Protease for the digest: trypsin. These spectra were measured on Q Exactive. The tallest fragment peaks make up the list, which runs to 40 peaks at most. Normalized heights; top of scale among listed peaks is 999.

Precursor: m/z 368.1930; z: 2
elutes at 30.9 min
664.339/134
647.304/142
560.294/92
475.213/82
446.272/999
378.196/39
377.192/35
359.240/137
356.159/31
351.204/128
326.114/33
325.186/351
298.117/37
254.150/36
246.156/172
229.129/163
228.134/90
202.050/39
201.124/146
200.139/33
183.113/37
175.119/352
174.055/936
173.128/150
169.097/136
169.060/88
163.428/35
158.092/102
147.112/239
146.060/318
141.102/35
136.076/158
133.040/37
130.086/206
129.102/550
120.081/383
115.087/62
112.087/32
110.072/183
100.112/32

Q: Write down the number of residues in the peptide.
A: The peptide has 7 residues.

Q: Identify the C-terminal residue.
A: That is arginine (R).

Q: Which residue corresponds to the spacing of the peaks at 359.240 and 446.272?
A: Observed difference: 87.032. Matching residue: serine (S). Residue mass: 87.032.

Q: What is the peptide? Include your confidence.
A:
1. ASMSIAR, probability 0.99

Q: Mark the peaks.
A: 112.087 [immonium R-NH3], 158.092 [y(1)-NH3], 175.119 [y(1)], 229.129 [y(2)-NH3], 246.156 [y(2)], 359.240 [y(3)], 446.272 [y(4)], 664.339 [y(6)]

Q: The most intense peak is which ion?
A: m/z 446.272 corresponds to y(4), i.e. the last 4 residues (SIAR), charge 1+.